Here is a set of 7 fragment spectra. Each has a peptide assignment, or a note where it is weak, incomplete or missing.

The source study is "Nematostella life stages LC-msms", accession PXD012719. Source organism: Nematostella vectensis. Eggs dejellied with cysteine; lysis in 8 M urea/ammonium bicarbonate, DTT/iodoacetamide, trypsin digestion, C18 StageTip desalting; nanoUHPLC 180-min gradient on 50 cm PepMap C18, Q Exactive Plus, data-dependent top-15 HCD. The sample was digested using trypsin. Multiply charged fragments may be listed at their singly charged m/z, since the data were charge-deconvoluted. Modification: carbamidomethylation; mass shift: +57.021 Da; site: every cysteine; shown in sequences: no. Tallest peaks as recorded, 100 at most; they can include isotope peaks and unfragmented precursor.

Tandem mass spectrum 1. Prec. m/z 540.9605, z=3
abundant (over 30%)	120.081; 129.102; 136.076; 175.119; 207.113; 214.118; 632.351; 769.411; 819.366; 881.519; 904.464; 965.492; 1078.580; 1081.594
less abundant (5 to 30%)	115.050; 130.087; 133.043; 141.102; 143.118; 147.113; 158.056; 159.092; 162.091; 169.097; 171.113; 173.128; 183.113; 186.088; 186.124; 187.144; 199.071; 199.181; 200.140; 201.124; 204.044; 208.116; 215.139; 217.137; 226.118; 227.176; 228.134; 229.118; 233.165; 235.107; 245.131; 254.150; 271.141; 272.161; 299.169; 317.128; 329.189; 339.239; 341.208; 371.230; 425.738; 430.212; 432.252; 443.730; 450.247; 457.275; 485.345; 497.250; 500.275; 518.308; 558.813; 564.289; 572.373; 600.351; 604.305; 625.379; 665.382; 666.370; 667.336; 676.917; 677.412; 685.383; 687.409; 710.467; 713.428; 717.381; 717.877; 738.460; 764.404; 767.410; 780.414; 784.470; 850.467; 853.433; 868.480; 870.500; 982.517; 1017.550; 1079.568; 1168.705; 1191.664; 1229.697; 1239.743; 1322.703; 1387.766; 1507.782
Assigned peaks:
* 147.113 = y1 +K
* 485.345 = y4 +PLK
* 572.373 = y5 +S
* 687.409 = y6 +D
* 850.467 = y7 +Y
* 425.738 = y7(2+)
* 965.492 = y8 +D
* 1078.580 = y9 +L
* 1191.664 = y10 +I
* 1322.703 = y11 +M
* 1507.782 = y13 +GQ
* 171.113 = b2 +LG
* 299.169 = b3 +Q
* 430.212 = b4 +M
* 129.102 = y1-18
* 130.087 = y1-17
* 143.118 = a2
* 136.076 = imm. Y
Assignment: LGQMILDYDSPLKK
Assignment confidence: 99%
Close rivals: -
Mods: none
Protein match: Nck-associated protein 1 homolog (napA, A7RU46)

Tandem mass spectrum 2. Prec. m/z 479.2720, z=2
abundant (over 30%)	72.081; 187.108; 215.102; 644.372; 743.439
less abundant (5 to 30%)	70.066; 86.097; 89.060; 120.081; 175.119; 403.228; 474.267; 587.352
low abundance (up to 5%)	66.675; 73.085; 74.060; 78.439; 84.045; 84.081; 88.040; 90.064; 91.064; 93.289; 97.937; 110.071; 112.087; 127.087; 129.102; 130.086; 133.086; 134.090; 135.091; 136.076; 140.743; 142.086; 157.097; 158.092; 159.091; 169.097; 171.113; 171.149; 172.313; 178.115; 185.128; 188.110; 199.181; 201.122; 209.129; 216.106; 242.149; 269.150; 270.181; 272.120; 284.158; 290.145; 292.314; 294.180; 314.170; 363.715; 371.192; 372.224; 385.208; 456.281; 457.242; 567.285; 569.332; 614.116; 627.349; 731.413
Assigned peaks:
* 175.119 = y1 +R
* 290.145 = y2 +D
* 403.228 = y3 +L
* 474.267 = y4 +A
* 587.352 = y5 +L
* 294.180 = y5(2+)
* 644.372 = y6 +G
* 743.439 = y7 +V
* 372.224 = y7(2+)
* 215.102 = b2 +DV
* 314.170 = b3 +V
* 371.192 = b4 +G
* 158.092 = y1-17
* 457.242 = y4-17
* 627.349 = y6-17
* 88.040 = a1
* 187.108 = a2
* 129.102 = VG-28 internal
* 157.097 = VG internal
* 171.113 = GL internal
* 185.128 = LA internal
* 242.149 = GLA internal
* 270.181 = VGL internal
* 72.081 = imm. V
* 86.097 = imm. L/I
* 112.087 = imm. R-17
* 73.085 = imm. V 13C
* 188.110 = a2 13C
* 216.106 = b2 13C
Assignment: DVVGLALDR
Assignment confidence: 99%
Close rivals: -
Mods: none
Protein match: Dihydropyrimidine dehydrogenase [NADP(+)] (NEMVEDRAFT_v1g190441, A7SJG5)

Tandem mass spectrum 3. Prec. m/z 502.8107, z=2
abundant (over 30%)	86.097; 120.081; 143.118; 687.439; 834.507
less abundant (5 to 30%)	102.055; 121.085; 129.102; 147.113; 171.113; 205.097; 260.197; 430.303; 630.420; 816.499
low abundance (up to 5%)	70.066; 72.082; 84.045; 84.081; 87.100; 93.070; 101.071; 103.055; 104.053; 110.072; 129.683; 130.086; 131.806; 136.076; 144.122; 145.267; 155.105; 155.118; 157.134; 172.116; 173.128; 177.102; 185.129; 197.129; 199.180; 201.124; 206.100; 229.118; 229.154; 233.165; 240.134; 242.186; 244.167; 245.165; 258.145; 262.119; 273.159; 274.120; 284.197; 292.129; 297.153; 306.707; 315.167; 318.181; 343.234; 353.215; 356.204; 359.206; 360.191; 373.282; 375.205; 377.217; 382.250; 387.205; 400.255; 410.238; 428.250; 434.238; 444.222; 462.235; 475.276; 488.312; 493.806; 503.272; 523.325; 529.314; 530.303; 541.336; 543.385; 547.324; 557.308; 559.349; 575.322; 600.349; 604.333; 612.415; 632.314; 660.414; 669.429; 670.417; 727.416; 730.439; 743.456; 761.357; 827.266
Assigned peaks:
* 147.113 = y1 +K
* 260.197 = y2 +I
* 373.282 = y3 +I
* 430.303 = y4 +G
* 543.385 = y5 +I
* 630.420 = y6 +S
* 687.439 = y7 +G
* 834.507 = y8 +F
* 171.113 = b2 +GL
* 318.181 = b3 +F
* 375.205 = b4 +G
* 462.235 = b5 +S
* 575.322 = b6 +I
* 129.102 = y1-18
* 130.086 = y1-17
* 242.186 = y2-18
* 612.415 = y6-18
* 306.707 = y6-18(2+)
* 669.429 = y7-18
* 670.417 = y7-17
* 816.499 = y8-18
* 444.222 = b5-18
* 557.308 = b6-18
* 727.416 = b8-18
* 143.118 = a2
* 434.238 = a5
* 547.324 = a6
* 493.806 = p-18(2+)
* 173.128 = SI-28 internal
* 177.102 = FG-28 internal
* 201.124 = SI internal
* 205.097 = FG internal
* 240.134 = GSI-18 internal
* 258.145 = GSI internal
* 274.120 = FGS-18 internal
* 284.197 = IGI internal
* 292.129 = FGS internal
* 315.167 = GSIG internal
* 84.081 = imm. K-17
* 86.097 = imm. L/I
* 120.081 = imm. F
* 87.100 = imm. L/I 13C
* 121.085 = imm. F 13C
* 144.122 = a2 13C
* 172.116 = b2 13C
* 206.100 = FG internal 13C
Assignment: GLFGSIGIIK
Assignment confidence: 99%
Close rivals: -
Mods: none
Protein match: Uncharacterized protein (NEMVEDRAFT_v1g237806, A7RF99)

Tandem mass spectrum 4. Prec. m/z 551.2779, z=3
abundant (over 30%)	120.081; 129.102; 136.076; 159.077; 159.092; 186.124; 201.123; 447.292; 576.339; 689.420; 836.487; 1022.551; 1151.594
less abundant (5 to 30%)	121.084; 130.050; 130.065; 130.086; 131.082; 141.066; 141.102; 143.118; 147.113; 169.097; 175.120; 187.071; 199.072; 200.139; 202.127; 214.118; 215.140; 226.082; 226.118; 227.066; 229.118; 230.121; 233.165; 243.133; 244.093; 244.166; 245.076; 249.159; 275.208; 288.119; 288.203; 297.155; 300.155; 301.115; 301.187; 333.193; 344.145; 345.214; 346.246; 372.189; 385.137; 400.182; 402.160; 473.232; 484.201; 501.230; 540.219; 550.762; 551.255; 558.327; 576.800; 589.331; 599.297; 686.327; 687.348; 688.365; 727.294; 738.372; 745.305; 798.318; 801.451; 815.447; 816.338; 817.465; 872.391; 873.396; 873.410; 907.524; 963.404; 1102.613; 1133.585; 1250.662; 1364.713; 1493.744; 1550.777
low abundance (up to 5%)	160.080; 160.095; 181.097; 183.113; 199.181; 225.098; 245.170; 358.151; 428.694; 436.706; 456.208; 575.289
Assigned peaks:
* 147.113 = y1 +K
* 275.208 = y2 +K
* 346.246 = y3 +A
* 447.292 = y4 +T
* 576.339 = y5 +E
* 689.420 = y6 +L
* 345.214 = y6(2+)
* 836.487 = y7 +F
* 907.524 = y8 +A
* 1022.551 = y9 +D
* 1151.594 = y10 +E
* 1250.662 = y11 +V
* 1364.713 = y12 +N
* 1493.744 = y13 +E
* 1550.777 = y14 +G
* 159.077 = b2 +TG
* 288.119 = b3 +E
* 402.160 = b4 +N
* 501.230 = b5 +V
* 745.305 = b7 +ED
* 816.338 = b8 +A
* 963.404 = b9 +F
* 129.102 = y1-18
* 130.086 = y1-17
* 558.327 = y5-18
* 1133.585 = y10-18
* 738.372 = y13-18(2+)
* 141.066 = b2-18
* 385.137 = b4-17
* 484.201 = b5-17
* 727.294 = b7-18
* 131.082 = a2
* 473.232 = a5
* 186.124 = NV-28 internal
* 187.071 = GE internal
* 200.139 = AK internal
* 201.123 = VE-28 internal
* 214.118 = NV internal
* 215.140 = LE-28 internal
* 226.082 = EN-18 internal
* 227.066 = ED-18 internal
* 229.118 = VE internal
* 243.133 = LE internal
* 244.093 = EN internal
* 245.076 = ED internal
* 301.115 = GEN internal
* 301.187 = TAK internal
* 344.145 = VED internal
* 400.182 = GENV internal
* 120.081 = imm. F
* 121.084 = imm. F 13C
* 160.080 = b2 13C
* 202.127 = VE-28 internal 13C
* 230.121 = VE internal 13C
Assignment: TGENVEDAFLETAKK
Assignment confidence: 99%
Close rivals: -
Mods: none
Protein match: Ras-related protein Rab-14 (NEMVEDRAFT_v1g164354, A7RZ04)

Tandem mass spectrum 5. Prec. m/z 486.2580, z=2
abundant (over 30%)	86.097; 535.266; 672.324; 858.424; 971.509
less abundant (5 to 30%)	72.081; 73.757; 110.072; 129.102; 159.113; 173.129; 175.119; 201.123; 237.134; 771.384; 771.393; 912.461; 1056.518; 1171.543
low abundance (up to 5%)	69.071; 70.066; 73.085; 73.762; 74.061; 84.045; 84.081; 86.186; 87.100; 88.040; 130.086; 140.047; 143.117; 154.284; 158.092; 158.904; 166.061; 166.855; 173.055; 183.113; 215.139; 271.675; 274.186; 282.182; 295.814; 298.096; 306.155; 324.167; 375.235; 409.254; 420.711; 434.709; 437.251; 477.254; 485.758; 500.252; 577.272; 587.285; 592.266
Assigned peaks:
* 175.119 = y1 +R
* 274.186 = y2 +V
* 375.235 = y3 +T
* 535.266 = y4 +C
* 672.324 = y5 +H
* 771.393 = y6 +V
* 858.424 = y7 +S
* 201.123 = b2 +IS
* 437.251 = b4 +VH
* 158.092 = y1-17
* 420.711 = y7-18(2+)
* 183.113 = b2-18
* 282.182 = b3-18
* 173.129 = a2
* 409.254 = a4
* 477.254 = p-18(2+)
* 971.509 = p
* 237.134 = VH internal
* 298.096 = HC internal
* 306.155 = SVH-18 internal
* 324.167 = SVH internal
* 72.081 = imm. V
* 74.061 = imm. T
* 86.097 = imm. L/I
* 110.072 = imm. H
* 73.085 = imm. V 13C
* 87.100 = imm. L/I 13C
Assignment: ISVHCTVR
Assignment confidence: 99%
Close rivals: -
Mods: only the fixed ones
Protein match: Large ribosomal subunit protein uL5 (NEMVEDRAFT_v1g193684, A7SUJ1)

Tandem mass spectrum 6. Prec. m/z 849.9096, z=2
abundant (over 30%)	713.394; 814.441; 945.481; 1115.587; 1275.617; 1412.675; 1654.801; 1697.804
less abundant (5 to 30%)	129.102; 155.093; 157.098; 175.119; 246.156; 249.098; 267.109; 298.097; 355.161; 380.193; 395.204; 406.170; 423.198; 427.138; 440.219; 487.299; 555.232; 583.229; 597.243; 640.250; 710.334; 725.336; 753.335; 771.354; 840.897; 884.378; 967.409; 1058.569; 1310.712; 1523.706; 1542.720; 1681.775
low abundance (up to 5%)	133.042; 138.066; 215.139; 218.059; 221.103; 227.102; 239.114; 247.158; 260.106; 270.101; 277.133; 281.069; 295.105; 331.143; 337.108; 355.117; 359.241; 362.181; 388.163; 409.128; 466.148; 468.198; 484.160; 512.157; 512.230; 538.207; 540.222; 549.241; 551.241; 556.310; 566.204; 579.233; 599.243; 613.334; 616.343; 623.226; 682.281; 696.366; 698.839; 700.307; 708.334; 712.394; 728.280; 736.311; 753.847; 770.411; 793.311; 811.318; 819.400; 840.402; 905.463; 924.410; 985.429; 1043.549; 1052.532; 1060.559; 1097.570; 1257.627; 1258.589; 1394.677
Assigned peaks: -
Assignment: unassigned

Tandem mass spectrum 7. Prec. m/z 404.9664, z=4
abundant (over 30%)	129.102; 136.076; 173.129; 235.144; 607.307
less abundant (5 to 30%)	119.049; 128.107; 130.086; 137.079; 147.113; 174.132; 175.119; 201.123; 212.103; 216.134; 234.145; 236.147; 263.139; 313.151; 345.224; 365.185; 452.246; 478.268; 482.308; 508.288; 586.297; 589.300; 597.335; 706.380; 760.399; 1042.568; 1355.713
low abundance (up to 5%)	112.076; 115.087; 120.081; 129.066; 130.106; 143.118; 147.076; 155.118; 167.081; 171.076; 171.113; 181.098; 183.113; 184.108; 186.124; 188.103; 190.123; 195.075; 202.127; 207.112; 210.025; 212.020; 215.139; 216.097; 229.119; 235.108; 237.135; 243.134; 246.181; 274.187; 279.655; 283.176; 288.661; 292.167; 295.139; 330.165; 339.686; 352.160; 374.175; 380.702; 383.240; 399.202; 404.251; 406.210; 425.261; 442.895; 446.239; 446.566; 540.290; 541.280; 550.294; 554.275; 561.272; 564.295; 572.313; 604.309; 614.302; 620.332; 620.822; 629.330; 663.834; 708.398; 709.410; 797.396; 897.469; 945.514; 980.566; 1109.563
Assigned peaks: -
Assignment: no reliable match